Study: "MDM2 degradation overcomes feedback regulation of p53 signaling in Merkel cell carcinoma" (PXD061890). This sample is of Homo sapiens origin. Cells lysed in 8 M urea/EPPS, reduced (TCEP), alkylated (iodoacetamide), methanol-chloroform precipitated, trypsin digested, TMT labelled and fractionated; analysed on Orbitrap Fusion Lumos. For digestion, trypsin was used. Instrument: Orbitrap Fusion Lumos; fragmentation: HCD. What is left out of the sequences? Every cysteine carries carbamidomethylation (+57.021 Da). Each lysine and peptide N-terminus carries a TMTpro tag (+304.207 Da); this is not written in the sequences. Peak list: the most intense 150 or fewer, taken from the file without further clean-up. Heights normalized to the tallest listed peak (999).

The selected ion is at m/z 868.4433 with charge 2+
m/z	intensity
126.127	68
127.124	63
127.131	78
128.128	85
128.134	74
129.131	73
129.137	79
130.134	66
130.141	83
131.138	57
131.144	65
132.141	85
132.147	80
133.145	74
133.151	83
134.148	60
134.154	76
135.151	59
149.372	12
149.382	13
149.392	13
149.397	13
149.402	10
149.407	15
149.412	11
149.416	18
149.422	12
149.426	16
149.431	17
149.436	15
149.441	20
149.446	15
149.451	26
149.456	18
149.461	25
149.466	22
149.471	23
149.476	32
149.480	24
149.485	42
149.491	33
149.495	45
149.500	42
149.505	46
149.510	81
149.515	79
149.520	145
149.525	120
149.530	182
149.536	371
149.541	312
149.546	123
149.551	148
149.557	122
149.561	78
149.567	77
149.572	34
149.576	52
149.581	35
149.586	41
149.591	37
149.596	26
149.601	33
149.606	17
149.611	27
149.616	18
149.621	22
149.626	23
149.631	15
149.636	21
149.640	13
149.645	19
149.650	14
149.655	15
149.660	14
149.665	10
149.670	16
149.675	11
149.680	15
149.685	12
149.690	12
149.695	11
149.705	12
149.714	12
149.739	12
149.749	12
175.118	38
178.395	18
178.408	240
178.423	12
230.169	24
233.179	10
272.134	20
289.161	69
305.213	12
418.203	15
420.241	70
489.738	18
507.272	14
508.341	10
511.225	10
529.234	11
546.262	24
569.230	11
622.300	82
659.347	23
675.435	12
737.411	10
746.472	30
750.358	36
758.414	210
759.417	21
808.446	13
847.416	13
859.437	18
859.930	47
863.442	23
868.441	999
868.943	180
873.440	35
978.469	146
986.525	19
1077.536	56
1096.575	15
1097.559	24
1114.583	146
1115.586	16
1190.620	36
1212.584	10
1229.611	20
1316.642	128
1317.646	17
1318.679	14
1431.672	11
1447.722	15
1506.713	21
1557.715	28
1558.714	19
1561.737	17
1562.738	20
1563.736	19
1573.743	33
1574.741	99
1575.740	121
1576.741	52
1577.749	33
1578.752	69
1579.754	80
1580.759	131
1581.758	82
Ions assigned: reporter at 126.127 | reporter at 127.124 | reporter at 127.131 | reporter at 128.128 | reporter at 128.134 | reporter at 129.131 | reporter at 129.137 | reporter at 130.134 | reporter at 130.141 | reporter at 131.138 | reporter at 131.144 | reporter at 132.141 | reporter at 132.147 | reporter at 133.145 | reporter at 133.151 | reporter at 134.148 | reporter at 134.154 | reporter at 135.151 | y1 at 175.118 | y2-NH3 at 272.134 | y2 at 289.161 | tag ion at 305.213 | y3 at 418.203 | b1 at 420.241 | b2 at 507.272 | y4-NH3 at 529.234 | y4 at 546.262 | b3 at 622.300 | y5 at 659.347 | b4 at 750.358 | y6 at 758.414 | y6 isotope at 759.417 | prec-H2O(2+) at 859.437 | prec-NH3(2+) at 859.930 | b5 at 863.442 | prec(2+) at 868.441 | prec(2+) isotope at 868.943 | y7 at 873.440 | b6 at 978.469 | y8 at 986.525 | b7 at 1077.536 | y9-H2O at 1096.575 | y9-NH3 at 1097.559 | y9 at 1114.583 | y9 isotope at 1115.586 | b8 at 1190.620 | y10-NH3 at 1212.584 | y10 at 1229.611 | y11 at 1316.642 | y11 isotope at 1317.646 | b9 at 1318.679 | b10 at 1447.722
Best hit: DSDQLDVIQENR
Match probability: 99%
Lower-ranked matches: none
Mods: only the fixed ones | Elemental formula: C65[13C]7H119N19[15N]2O28 | Monoisotopic mass: 1734.8709 Da | Precursor error: +0.7 ppm | Matched intensity: 48% | Cleavages seen: 11 of 11 | Residues whose order the peaks leave open: none